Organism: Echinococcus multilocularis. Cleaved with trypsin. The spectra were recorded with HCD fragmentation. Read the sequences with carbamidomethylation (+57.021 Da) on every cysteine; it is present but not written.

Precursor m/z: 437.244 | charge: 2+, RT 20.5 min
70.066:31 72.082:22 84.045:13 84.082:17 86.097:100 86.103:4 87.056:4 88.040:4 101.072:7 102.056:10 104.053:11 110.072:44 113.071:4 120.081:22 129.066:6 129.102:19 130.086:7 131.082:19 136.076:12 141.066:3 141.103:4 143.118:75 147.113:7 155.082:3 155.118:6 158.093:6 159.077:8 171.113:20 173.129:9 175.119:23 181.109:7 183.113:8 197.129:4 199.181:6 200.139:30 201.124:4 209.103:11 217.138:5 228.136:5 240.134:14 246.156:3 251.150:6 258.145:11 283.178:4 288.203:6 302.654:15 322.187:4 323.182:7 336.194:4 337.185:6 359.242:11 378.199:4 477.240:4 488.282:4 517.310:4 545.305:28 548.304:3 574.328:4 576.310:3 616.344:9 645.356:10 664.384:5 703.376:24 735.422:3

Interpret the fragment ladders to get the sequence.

Precursor: m/z 437.244; charge: 2+; neutral mass: 872.473 Da.

With water plus a proton (19.018) as the starting point, the y ladder from the C-terminus reads:
y1 175.119: +156.101 = R
y2 246.156: +71.037 = A
y3 359.242: +113.086 = L/I
y4 488.282: +129.040 = E
y5 545.305: +57.023 = G
y6 616.344: +71.039 = A
y7 703.376: +87.032 = S
End of the y ladder to MH+: 170.10 = maybe A + V, or G + L/I; order not shown

b ions read from the N-terminal end; the starting point is a proton (1.007):
b2 171.113: +170.106 = maybe A + V, or G + L/I; order not shown
b3 258.145: +87.032 = S

Result: [gap 170.106]SAGELAR, incomplete where a mass is shown. L stands for leucine or isoleucine, which have the same mass.

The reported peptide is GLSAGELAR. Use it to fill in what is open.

170.106 = GL (calculated 170.106)
The peptide's calculated mass is 872.472 Da.

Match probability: 99%
Peaks accounted for: 84.045 (imm(E-H2O)) | 86.097 (imm(L/I)) | 101.072 (internal AG-CO) | 102.056 (imm(E)) | 129.066 (internal AG) | 131.082 (internal SA-CO) | 141.066 (internal SA-H2O) | 143.118 (a2) | 158.093 (y1-NH3) | 159.077 (internal SA) | 171.113 (b2) | 173.129 (internal LS-CO) | 175.119 (y1) | 183.113 (internal LS-H2O) | 201.124 (internal LS) | 240.134 (b3-H2O) | 246.156 (y2) | 258.145 (b3) | 359.242 (y3) | 488.282 (y4) | 545.305 (y5) | 616.344 (y6) | 703.376 (y7)